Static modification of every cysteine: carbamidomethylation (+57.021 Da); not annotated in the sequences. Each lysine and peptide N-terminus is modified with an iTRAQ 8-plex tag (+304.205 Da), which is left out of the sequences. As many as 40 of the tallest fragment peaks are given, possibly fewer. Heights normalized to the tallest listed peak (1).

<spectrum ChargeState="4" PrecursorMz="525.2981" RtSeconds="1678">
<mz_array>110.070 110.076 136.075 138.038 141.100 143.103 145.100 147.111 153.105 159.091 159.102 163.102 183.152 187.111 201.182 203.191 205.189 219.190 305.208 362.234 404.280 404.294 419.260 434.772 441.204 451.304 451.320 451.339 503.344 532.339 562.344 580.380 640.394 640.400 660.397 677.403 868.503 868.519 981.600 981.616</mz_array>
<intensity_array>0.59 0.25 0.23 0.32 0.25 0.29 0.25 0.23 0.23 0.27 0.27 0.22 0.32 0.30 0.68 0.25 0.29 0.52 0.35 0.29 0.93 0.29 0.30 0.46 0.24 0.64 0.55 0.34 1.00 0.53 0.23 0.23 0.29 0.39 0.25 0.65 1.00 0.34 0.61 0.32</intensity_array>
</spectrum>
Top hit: VVHLDLPIDDPEK
Chance of being right: 99%
Modified residues: only the fixed ones
Elemental formula: C81[13C]14H156N22[15N]2O28
Precursor error: -14.2 ppm
Explained intensity: 43%
Backbone bonds with an ion: 8 of 12
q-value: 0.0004
Measured neutral mass: 2097.163 Da
Residues the ladder does not order: L4-D5, P7-D10
Explained peaks: y1 (451.320) | y2 (580.380) | y3 (677.403) | b1 (404.280) | b2 (503.344) | b3 (640.400) | b5 (868.519) | b5 2+ (434.772) | b6 (981.600) | y2-H2O (562.344) | y3-NH3 (660.397) | PIDD internal (441.204) | H immonium (110.070) | whole tag (305.208)

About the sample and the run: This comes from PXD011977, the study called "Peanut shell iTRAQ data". The sample was sourced from Arachis hypogaea. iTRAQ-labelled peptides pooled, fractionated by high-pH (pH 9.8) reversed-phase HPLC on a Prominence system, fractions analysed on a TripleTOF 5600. Experimental condition: run type: fraction series; material: shell; extract: high-pH reversed-phase peptide fraction; itraq channels: mixed treatment conditions. Enzymatic digestion was performed using trypsin. The peptides were measured on TripleTOF 5600.